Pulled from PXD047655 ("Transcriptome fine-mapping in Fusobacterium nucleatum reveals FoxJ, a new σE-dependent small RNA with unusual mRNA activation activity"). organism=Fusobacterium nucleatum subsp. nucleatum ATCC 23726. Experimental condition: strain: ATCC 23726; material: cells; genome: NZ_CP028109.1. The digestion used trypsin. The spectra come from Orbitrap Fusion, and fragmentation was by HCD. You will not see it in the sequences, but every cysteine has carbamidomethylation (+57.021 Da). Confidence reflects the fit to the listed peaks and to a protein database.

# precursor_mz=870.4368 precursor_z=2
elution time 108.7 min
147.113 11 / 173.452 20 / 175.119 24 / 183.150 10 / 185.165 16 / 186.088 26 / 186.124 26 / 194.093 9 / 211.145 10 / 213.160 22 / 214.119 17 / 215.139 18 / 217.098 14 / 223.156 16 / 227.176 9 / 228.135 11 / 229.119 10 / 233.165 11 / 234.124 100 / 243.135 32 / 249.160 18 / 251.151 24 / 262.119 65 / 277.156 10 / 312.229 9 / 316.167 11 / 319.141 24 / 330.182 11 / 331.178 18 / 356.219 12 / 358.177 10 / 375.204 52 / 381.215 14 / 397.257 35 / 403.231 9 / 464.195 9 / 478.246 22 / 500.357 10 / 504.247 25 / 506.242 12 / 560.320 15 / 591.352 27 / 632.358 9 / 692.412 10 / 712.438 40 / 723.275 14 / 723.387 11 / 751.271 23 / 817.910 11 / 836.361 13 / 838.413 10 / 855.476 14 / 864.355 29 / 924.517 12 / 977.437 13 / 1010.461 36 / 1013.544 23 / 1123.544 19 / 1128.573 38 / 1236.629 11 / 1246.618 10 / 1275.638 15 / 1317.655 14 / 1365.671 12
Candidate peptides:
1) NFIELLGDDYYHIK, probability 0.99
Mods: none | Elemental formula: C82H118N18O24 | Matched intensity: 35% | Taxon: Fusobacterium nucleatum | Precursor neutral mass: 1738.859 Da
Annotated peaks: {"147.11": "y1+", "234.12": "a2+", "262.12": "b2+", "356.22": "int IEL", "358.18": "b3-NH3+", "375.20": "b3+", "397.26": "y3+", "464.20": "int YYH", "504.25": "b4+", "560.32": "y4+", "723.39": "y5+", "838.41": "y6+", "1010.46": "y8+", "1123.54": "y9+", "1236.63": "y10+", "1365.67": "y11+"}